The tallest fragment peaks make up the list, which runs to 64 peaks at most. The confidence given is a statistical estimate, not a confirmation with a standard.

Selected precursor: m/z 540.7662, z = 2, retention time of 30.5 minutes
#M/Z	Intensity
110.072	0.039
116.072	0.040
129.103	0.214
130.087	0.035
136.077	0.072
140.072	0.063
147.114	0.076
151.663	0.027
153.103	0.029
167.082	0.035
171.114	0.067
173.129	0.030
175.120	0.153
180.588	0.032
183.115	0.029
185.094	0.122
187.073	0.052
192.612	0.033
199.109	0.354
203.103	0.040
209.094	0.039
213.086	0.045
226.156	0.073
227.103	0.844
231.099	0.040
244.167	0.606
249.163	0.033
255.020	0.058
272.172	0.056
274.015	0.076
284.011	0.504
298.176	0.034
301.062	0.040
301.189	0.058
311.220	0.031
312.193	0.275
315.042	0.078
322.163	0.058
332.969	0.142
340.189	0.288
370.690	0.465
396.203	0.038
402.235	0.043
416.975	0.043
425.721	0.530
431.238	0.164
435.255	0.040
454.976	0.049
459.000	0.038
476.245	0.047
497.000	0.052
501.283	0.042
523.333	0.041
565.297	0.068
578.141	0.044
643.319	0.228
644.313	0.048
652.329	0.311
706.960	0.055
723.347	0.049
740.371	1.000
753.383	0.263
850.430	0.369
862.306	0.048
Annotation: 147.11 = y1 +K; 244.17 = y2 +P; 301.19 = y3 +G; 402.24 = y4 +T; 565.30 = y5 +Y; 652.33 = y6 +S; 753.38 = y7 +T; 850.43 = y8 +P; 425.72 = y8^2+; 476.25 = y9^2+ +T; 231.10 = b2 +ET; 129.10 = y1-H2O; 130.09 = y1-NH3; 226.16 = y2-H2O; 213.09 = b2-H2O; 203.10 = a2; 136.08 = immonium Y
Ranking:
- ETPTSYTGPK, 99%
Mods: none
Chemical formula: C47H73N11O18
Calculated mass: 1079.5135 Da
Mass error: +4.0 ppm
Matched intensity: 32%
From protein: MAM domain-containing protein 2 (MAMDC2, Q7Z304)
Protein positions: 534-543

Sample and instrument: In terms of species, the sample is from Homo sapiens. Frag. method: HCD.